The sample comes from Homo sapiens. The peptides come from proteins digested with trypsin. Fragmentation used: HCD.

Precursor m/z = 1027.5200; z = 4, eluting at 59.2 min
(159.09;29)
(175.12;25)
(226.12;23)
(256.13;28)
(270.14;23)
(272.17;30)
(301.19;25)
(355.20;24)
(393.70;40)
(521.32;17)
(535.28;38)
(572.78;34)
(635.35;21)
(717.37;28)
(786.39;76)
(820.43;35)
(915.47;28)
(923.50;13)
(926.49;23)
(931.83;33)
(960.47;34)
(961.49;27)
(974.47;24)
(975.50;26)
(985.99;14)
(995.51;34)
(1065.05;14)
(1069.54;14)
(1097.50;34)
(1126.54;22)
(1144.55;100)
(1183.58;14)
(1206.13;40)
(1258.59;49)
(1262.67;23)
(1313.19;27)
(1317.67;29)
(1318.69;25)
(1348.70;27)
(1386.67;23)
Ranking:
* SAPVPVTTQNPPGAPPN[Deamidated]VLWQTPLAWQNPSGWQNQTAR, tentative
* SAPVPVTTQNPPGAPPNVLWQ[Deamidated]TPLAWQNPSGWQNQTAR, doubtful
* SAPVPVTTQNPPGAPPNVLWQTPLAWQNPSGWQNQTAR selected as M+1, doubtful
Protein match: Melanoma-associated antigen D1 (MAGED1, Q9Y5V3)
Residues: 277-314
Measured neutral mass: 4106.051 Da
Matched peaks (best match): {"immonium W": 159.09, "y1": 175.12, "internal-PGA": 226.12, "b3": 256.13, "b4": 355.20, "y10++": 572.78, "y6": 717.37, "y8": 960.47, "b10": 995.51, "y10-H2O": 1126.54, "y10": 1144.55, "y11": 1258.59, "b14": 1317.67, "y12": 1386.67}